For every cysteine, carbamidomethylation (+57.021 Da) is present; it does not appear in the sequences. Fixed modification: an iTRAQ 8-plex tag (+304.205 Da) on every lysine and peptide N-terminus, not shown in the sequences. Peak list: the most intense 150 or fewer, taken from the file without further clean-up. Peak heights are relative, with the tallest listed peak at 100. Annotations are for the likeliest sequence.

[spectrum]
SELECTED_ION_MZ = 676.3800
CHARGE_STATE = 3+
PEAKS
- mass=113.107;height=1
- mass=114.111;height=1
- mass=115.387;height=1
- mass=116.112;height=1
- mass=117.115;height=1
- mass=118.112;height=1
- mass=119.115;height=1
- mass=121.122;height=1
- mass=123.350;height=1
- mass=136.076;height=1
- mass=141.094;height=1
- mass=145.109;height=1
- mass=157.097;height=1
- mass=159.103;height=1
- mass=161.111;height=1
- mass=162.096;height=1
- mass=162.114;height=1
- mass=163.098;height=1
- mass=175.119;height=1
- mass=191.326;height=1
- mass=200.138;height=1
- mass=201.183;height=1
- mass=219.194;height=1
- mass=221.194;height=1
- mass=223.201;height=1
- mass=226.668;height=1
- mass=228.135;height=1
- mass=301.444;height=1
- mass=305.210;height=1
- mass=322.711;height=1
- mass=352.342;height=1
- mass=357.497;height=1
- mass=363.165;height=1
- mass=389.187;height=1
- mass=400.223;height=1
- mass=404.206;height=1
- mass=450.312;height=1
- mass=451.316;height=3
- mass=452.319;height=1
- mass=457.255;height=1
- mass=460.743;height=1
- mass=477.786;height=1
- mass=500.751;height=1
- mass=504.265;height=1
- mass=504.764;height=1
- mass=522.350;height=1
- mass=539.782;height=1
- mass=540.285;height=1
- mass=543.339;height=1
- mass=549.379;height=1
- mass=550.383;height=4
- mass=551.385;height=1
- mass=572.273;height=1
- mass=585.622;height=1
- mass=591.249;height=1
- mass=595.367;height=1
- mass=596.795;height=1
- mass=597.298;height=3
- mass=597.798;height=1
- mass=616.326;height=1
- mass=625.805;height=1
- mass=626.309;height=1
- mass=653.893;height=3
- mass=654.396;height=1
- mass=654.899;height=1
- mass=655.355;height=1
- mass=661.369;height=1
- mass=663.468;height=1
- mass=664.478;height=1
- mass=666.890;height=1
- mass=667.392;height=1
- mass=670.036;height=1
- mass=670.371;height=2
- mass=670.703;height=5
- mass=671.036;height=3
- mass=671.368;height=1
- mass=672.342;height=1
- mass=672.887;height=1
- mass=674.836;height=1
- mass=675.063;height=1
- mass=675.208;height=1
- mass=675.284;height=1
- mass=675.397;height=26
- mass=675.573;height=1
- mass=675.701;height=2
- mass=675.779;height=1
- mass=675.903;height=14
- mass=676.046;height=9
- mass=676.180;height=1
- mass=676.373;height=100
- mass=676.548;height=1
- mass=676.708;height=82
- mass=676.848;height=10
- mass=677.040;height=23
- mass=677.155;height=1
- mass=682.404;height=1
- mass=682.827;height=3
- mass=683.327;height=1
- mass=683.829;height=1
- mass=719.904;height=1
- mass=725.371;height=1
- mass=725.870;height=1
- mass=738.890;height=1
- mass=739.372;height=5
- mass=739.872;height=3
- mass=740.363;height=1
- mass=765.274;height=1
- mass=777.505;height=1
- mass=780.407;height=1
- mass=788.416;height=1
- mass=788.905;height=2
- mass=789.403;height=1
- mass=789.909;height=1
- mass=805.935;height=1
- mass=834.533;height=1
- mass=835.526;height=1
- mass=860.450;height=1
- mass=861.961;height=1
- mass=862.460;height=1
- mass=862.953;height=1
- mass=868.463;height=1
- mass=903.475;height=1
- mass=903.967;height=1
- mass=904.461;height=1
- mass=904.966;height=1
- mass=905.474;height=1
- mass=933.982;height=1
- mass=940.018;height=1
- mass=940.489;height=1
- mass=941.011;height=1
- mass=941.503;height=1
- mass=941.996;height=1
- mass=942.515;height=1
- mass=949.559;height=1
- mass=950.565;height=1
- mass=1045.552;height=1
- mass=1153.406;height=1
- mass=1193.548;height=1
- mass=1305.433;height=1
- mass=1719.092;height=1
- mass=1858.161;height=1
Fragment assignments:
y1: 451.316
y2: 550.383
y3: 663.468
y4: 777.505
y5: 834.533
y6: 949.559
b4++: 404.206
b5++: 460.743
b6++: 504.265
b7++: 539.782
b8++: 597.298
b9++: 625.805
b10++: 682.827
b11++: 739.372
b12++: 788.905
precursor-H2O+++: 670.371
precursor-NH3+++: 670.703
precursor+++: 676.373
NI-CO internal: 200.138
NI internal: 228.135
intact tag: 305.210
reporter ion: 113.107
reporter ion: 114.111
reporter ion: 116.112
reporter ion: 117.115
reporter ion: 118.112
reporter ion: 119.115
reporter ion: 121.122
y1 isotope: 452.319
b6++ isotope: 504.764
b7++ isotope: 540.285
y2 isotope: 551.385
b8++ isotope: 597.798
b9++ isotope: 626.309
precursor-NH3+++ isotope: 671.036
precursor-NH3+++ 2nd isotope: 671.368
precursor+++ isotope: 676.708
precursor+++ 2nd isotope: 677.040
b10++ isotope: 683.327
b10++ 2nd isotope: 683.829
b11++ isotope: 739.872
b12++ isotope: 789.403
b12++ 2nd isotope: 789.909
y6 isotope: 950.565
ID: RCGELSADGNIVK (99%)
Modifications: only the fixed ones
Formula: C71[13C]14H147N25[15N]2O27S
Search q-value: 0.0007
Taxon: Phaeodactylum tricornutum
Measured neutral mass: 2026.118 Da

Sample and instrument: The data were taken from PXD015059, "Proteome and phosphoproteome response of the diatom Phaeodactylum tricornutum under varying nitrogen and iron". The biological source of the sample is Phaeodactylum tricornutum. Conditions of this sample: material: cells. Peptides were generated by digestion with trypsin. For these measurements the instrument was LTQ Orbitrap Velos.